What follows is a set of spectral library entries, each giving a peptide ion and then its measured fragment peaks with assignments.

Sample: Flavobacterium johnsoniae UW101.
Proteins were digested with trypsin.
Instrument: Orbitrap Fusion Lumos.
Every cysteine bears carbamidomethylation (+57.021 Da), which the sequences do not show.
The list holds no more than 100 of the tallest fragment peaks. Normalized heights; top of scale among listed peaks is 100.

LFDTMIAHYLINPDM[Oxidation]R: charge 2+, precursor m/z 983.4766
  mz 175.118; rel_int 12.7; ion y1
  mz 205.099; rel_int 3.9
  mz 209.102; rel_int 10.9
  mz 217.081; rel_int 11.2
  mz 217.136; rel_int 3.7
  mz 231.132; rel_int 2.8
  mz 233.094; rel_int 9.5
  mz 233.164; rel_int 25.9; ion a2
  mz 241.128; rel_int 3.5
  mz 245.131; rel_int 3.3
  mz 258.155; rel_int 100.0; ion y2-CH4SO
  mz 261.158; rel_int 17.2; ion b2
  mz 263.101; rel_int 6.5
  mz 271.178; rel_int 4.2
  mz 273.133; rel_int 8.1
  mz 277.153; rel_int 2.8
  mz 296.123; rel_int 2.7
  mz 299.174; rel_int 4.8
  mz 301.128; rel_int 14.2
  mz 322.153; rel_int 37.9; ion y2
  mz 322.186; rel_int 6.6; ion internal IAH
  mz 330.110; rel_int 11.2; ion internal DTM-H2O
  mz 346.138; rel_int 13.2; ion internal FDT-H2O
  mz 346.178; rel_int 6.6; ion internal TMI
  mz 348.121; rel_int 11.6; ion internal DTM
  mz 364.148; rel_int 16.3; ion internal FDT
  mz 372.165; rel_int 16.6; ion internal AHY
  mz 376.185; rel_int 21.6; ion b3
  mz 396.201; rel_int 7.2
  mz 414.207; rel_int 8.0
  mz 432.210; rel_int 3.7
  mz 449.237; rel_int 3.6; ion a4
  mz 453.207; rel_int 9.3
  mz 459.222; rel_int 14.9; ion b4-H2O
  mz 461.205; rel_int 11.0; ion internal DTMI
  mz 470.233; rel_int 19.7; ion y4-CH4SO
  mz 477.178; rel_int 5.1
  mz 477.232; rel_int 23.1; ion b4
  mz 485.247; rel_int 11.0; ion internal IAHY
  mz 495.188; rel_int 5.7; ion internal FDTM
  mz 514.263; rel_int 8.1
  mz 515.248; rel_int 5.2
  mz 517.205; rel_int 3.9; ion y4-NH3
  mz 527.292; rel_int 5.0; ion internal HYLI
  mz 532.274; rel_int 17.7
  mz 534.231; rel_int 10.5; ion y4
  mz 555.786; rel_int 6.8; ion y9-CH4SO^2+
  mz 567.248; rel_int 8.4
  mz 570.336; rel_int 2.8
  mz 580.277; rel_int 4.9; ion a5
  mz 584.276; rel_int 28.1; ion y5-CH4SO
  mz 587.783; rel_int 4.1; ion y9^2+
  mz 590.260; rel_int 8.5; ion b5-H2O
  mz 598.330; rel_int 9.9
  mz 608.272; rel_int 17.0; ion b5
  mz 641.337; rel_int 7.4
  mz 648.274; rel_int 10.4; ion y5
  mz 661.299; rel_int 5.3
  mz 679.308; rel_int 6.8
  mz 697.359; rel_int 21.3; ion y6-CH4SO
  mz 712.373; rel_int 6.0
  mz 717.334; rel_int 3.1
  mz 721.355; rel_int 5.5; ion b6
  mz 761.356; rel_int 9.8; ion y6
  mz 792.393; rel_int 4.5; ion b7
  mz 810.441; rel_int 46.2; ion y7-CH4SO
  mz 813.394; rel_int 3.1
  mz 816.364; rel_int 3.4
  mz 825.456; rel_int 3.3
  mz 830.419; rel_int 3.1
  mz 832.359; rel_int 3.5
  mz 853.414; rel_int 7.4
  mz 874.439; rel_int 13.7; ion y7
  mz 884.428; rel_int 2.8
  mz 901.456; rel_int 8.8; ion a8
  mz 911.440; rel_int 3.0; ion b8-H2O
  mz 929.449; rel_int 17.2; ion b8
  mz 951.473; rel_int 5.5; ion parent-CH4SO^2+
  mz 951.979; rel_int 9.3; ion parent-CH4SO^2+ 13C
  mz 956.481; rel_int 3.5
  mz 973.504; rel_int 80.9; ion y8-CH4SO
  mz 979.432; rel_int 3.2
  mz 1037.503; rel_int 17.0; ion y8
  mz 1058.535; rel_int 3.6
  mz 1064.516; rel_int 7.2; ion a9
  mz 1092.511; rel_int 22.5; ion b9
  mz 1110.562; rel_int 81.3; ion y9-CH4SO
  mz 1164.579; rel_int 3.8
  mz 1174.561; rel_int 12.5; ion y9
  mz 1181.598; rel_int 99.7; ion y10-CH4SO
  mz 1205.594; rel_int 15.3; ion b10
  mz 1245.595; rel_int 16.1; ion y10
  mz 1294.680; rel_int 33.2; ion y11-CH4SO
  mz 1318.676; rel_int 7.8; ion b11
  mz 1358.678; rel_int 3.6; ion y11
  mz 1425.720; rel_int 11.2; ion y12-CH4SO
  mz 1432.717; rel_int 4.8; ion b12
  mz 1526.766; rel_int 4.7; ion y13-CH4SO
  mz 1641.791; rel_int 5.3; ion y14-CH4SO
  mz 1644.803; rel_int 3.6; ion b14
Confidence: 0.99

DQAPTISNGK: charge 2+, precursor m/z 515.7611
  mz 110.070; rel_int 6.1
  mz 129.065; rel_int 3.2
  mz 129.101; rel_int 20.5; ion y1-H2O
  mz 130.085; rel_int 4.9; ion y1-NH3
  mz 133.055; rel_int 2.2
  mz 133.060; rel_int 33.4
  mz 136.074; rel_int 1.8
  mz 141.101; rel_int 1.8
  mz 144.272; rel_int 1.1
  mz 147.112; rel_int 9.3; ion y1
  mz 153.101; rel_int 4.8
  mz 164.979; rel_int 1.2
  mz 166.060; rel_int 1.5
  mz 171.111; rel_int 3.3; ion internal PT-CO
  mz 175.118; rel_int 3.3
  mz 181.060; rel_int 2.0
  mz 181.096; rel_int 4.6; ion internal PT-H2O
  mz 184.071; rel_int 3.0; ion internal SN-H2O
  mz 185.164; rel_int 4.1
  mz 186.123; rel_int 2.5; ion y2-H2O
  mz 195.087; rel_int 2.9
  mz 197.127; rel_int 1.7; ion internal TI-H2O
  mz 198.086; rel_int 1.6
  mz 199.106; rel_int 3.8; ion internal PT
  mz 202.081; rel_int 2.6; ion internal SN
  mz 204.133; rel_int 4.1; ion y2
  mz 209.054; rel_int 5.8
  mz 210.038; rel_int 1.5
  mz 210.122; rel_int 8.4
  mz 215.137; rel_int 1.8; ion internal TI
  mz 216.096; rel_int 6.4; ion a2
  mz 226.081; rel_int 11.7; ion b2-H2O
  mz 227.065; rel_int 18.8; ion b2-NH3
  mz 235.118; rel_int 1.8
  mz 238.118; rel_int 1.8
  mz 241.117; rel_int 1.8
  mz 242.185; rel_int 2.0
  mz 244.091; rel_int 100.0; ion b2
  mz 246.317; rel_int 1.4
  mz 252.133; rel_int 1.6; ion internal APT-H2O
  mz 270.107; rel_int 6.0
  mz 270.144; rel_int 2.7; ion internal APT
  mz 280.091; rel_int 1.7
  mz 283.139; rel_int 1.7
  mz 289.086; rel_int 2.3
  mz 294.180; rel_int 3.3; ion internal PTI-H2O
  mz 297.117; rel_int 1.8; ion b3-H2O
  mz 298.101; rel_int 2.5; ion b3-NH3
  mz 301.149; rel_int 2.7; ion y3-NH3
  mz 312.191; rel_int 2.2; ion internal PTI
  mz 315.129; rel_int 16.2; ion b3
  mz 318.176; rel_int 9.3; ion y3
  mz 355.232; rel_int 1.5
  mz 358.698; rel_int 17.7; ion y7^2+
  mz 359.269; rel_int 1.5
  mz 362.711; rel_int 1.5
  mz 381.211; rel_int 1.6
  mz 388.180; rel_int 4.0; ion y4-NH3
  mz 399.224; rel_int 1.7; ion internal PTIS
  mz 405.207; rel_int 24.5; ion y4
  mz 450.244; rel_int 2.3
  mz 452.256; rel_int 2.3
  mz 460.764; rel_int 1.8
  mz 469.274; rel_int 1.8
  mz 474.265; rel_int 4.4
  mz 506.267; rel_int 1.9
  mz 518.290; rel_int 11.5; ion y5
  mz 535.252; rel_int 2.0
  mz 584.300; rel_int 1.9
  mz 588.295; rel_int 1.8
  mz 619.336; rel_int 14.1; ion y6
  mz 621.200; rel_int 2.3
  mz 629.320; rel_int 3.2
  mz 698.378; rel_int 6.2; ion y7-H2O
  mz 699.364; rel_int 9.8; ion y7-NH3
  mz 716.389; rel_int 96.5; ion y7
  mz 717.321; rel_int 1.7
  mz 769.416; rel_int 2.1; ion y8-H2O
  mz 770.403; rel_int 3.2; ion y8-NH3
  mz 784.268; rel_int 2.5
  mz 786.455; rel_int 1.7
  mz 787.425; rel_int 37.1; ion y8
  mz 789.409; rel_int 2.3
  mz 800.475; rel_int 3.3
  mz 819.381; rel_int 3.3
  mz 920.518; rel_int 2.1
Confidence: 0.99

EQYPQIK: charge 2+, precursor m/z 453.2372
  mz 101.070; rel_int 10.2; ion imm Q
  mz 102.054; rel_int 9.7; ion a1
  mz 110.070; rel_int 4.5
  mz 115.086; rel_int 3.8
  mz 119.048; rel_int 1.5
  mz 120.080; rel_int 1.3
  mz 129.065; rel_int 36.9
  mz 129.101; rel_int 12.5; ion y1-H2O
  mz 130.085; rel_int 9.0; ion y1-NH3
  mz 136.075; rel_int 84.3; ion imm Y
  mz 147.075; rel_int 6.9
  mz 147.112; rel_int 15.5; ion y1
  mz 157.097; rel_int 1.1
  mz 167.081; rel_int 1.9
  mz 175.118; rel_int 2.7
  mz 175.143; rel_int 1.5
  mz 185.164; rel_int 1.2
  mz 195.075; rel_int 8.8
  mz 196.143; rel_int 1.8
  mz 198.123; rel_int 4.4; ion internal PQ-CO
  mz 201.122; rel_int 1.1
  mz 212.102; rel_int 15.7
  mz 213.085; rel_int 1.2
  mz 214.154; rel_int 2.4; ion internal QI-CO
  mz 222.086; rel_int 1.7
  mz 223.070; rel_int 9.2
  mz 224.138; rel_int 1.7
  mz 226.117; rel_int 55.1; ion internal PQ
  mz 227.102; rel_int 1.6
  mz 230.113; rel_int 1.7; ion a2
  mz 233.128; rel_int 2.6; ion internal YP-CO
  mz 240.097; rel_int 45.6; ion b2-H2O
  mz 241.081; rel_int 5.5; ion b2-NH3
  mz 242.148; rel_int 2.2; ion internal QI
  mz 242.185; rel_int 2.7; ion y2-H2O
  mz 243.157; rel_int 4.8; ion y4^2+
  mz 247.106; rel_int 9.3
  mz 258.107; rel_int 10.1; ion b2
  mz 260.196; rel_int 21.4; ion y2
  mz 261.123; rel_int 2.3; ion internal YP
  mz 265.995; rel_int 1.0
  mz 275.101; rel_int 1.4
  mz 277.523; rel_int 1.0
  mz 308.144; rel_int 1.6
  mz 311.207; rel_int 2.6
  mz 324.686; rel_int 1.1; ion y5^2+
  mz 325.190; rel_int 1.5
  mz 339.201; rel_int 22.9; ion internal PQI
  mz 357.211; rel_int 2.5
  mz 358.138; rel_int 10.2
  mz 370.243; rel_int 10.3; ion y3-H2O
  mz 371.169; rel_int 3.0
  mz 371.227; rel_int 14.4; ion y3-NH3
  mz 372.153; rel_int 1.5
  mz 375.164; rel_int 1.5
  mz 379.711; rel_int 3.1
  mz 388.253; rel_int 9.5; ion y3
  mz 389.180; rel_int 7.8; ion internal QYP
  mz 393.148; rel_int 1.3
  mz 398.236; rel_int 1.3
  mz 403.159; rel_int 5.2; ion b3-H2O
  mz 403.187; rel_int 1.2
  mz 450.269; rel_int 9.3
  mz 467.295; rel_int 1.9; ion y4-H2O
  mz 468.278; rel_int 1.3; ion y4-NH3
  mz 474.269; rel_int 4.4
  mz 485.306; rel_int 100.0; ion y4
  mz 500.211; rel_int 3.0; ion b4-H2O
  mz 502.264; rel_int 6.3; ion internal YPQI
  mz 520.275; rel_int 1.4
  mz 534.279; rel_int 1.2
  mz 576.823; rel_int 1.0
  mz 611.297; rel_int 1.7
  mz 630.357; rel_int 7.2
  mz 646.328; rel_int 1.8
  mz 648.368; rel_int 34.5; ion y5
  mz 690.427; rel_int 1.3
  mz 759.399; rel_int 5.9; ion y6-NH3
Confidence: 0.99

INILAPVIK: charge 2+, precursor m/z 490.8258
  mz 99.741; rel_int 3.0
  mz 100.434; rel_int 2.8
  mz 104.466; rel_int 2.7
  mz 114.275; rel_int 3.4
  mz 120.080; rel_int 5.9
  mz 120.772; rel_int 3.4
  mz 121.159; rel_int 3.3
  mz 124.075; rel_int 3.7
  mz 129.101; rel_int 15.5; ion y1-H2O
  mz 130.085; rel_int 6.3; ion y1-NH3
  mz 136.075; rel_int 13.8
  mz 138.197; rel_int 4.8
  mz 141.102; rel_int 6.6
  mz 147.112; rel_int 14.0; ion y1
  mz 167.572; rel_int 4.8
  mz 169.132; rel_int 10.9; ion internal PV-CO
  mz 170.771; rel_int 4.7
  mz 175.118; rel_int 6.5
  mz 178.219; rel_int 5.3
  mz 181.096; rel_int 12.6
  mz 181.896; rel_int 4.8
  mz 183.112; rel_int 14.7
  mz 183.204; rel_int 4.9
  mz 183.215; rel_int 4.3
  mz 187.143; rel_int 6.6
  mz 192.250; rel_int 5.5
  mz 197.127; rel_int 24.4; ion internal PV
  mz 199.106; rel_int 8.9
  mz 200.138; rel_int 32.3; ion a2
  mz 211.106; rel_int 23.5; ion b2-NH3
  mz 228.133; rel_int 100.0; ion b2
  mz 242.185; rel_int 5.0; ion y2-H2O
  mz 260.196; rel_int 28.1; ion y2
  mz 268.163; rel_int 10.5; ion internal APV
  mz 268.255; rel_int 5.9
  mz 277.822; rel_int 5.6
  mz 294.180; rel_int 13.6
  mz 296.195; rel_int 20.5
  mz 310.211; rel_int 16.9; ion internal PVI
  mz 315.305; rel_int 5.3
  mz 341.216; rel_int 15.1; ion b3
  mz 353.252; rel_int 9.2
  mz 360.657; rel_int 5.5
  mz 381.248; rel_int 14.3; ion internal LAPV
  mz 385.185; rel_int 6.9
  mz 409.280; rel_int 8.4
  mz 456.316; rel_int 87.9; ion y4
  mz 494.331; rel_int 17.4
  mz 509.346; rel_int 5.9
  mz 527.352; rel_int 60.3; ion y5
  mz 640.436; rel_int 58.0; ion y6
  mz 667.408; rel_int 7.8
  mz 668.413; rel_int 10.4
  mz 686.273; rel_int 6.0
  mz 753.519; rel_int 39.2; ion y7
  mz 867.560; rel_int 24.0; ion y8
Confidence: 0.99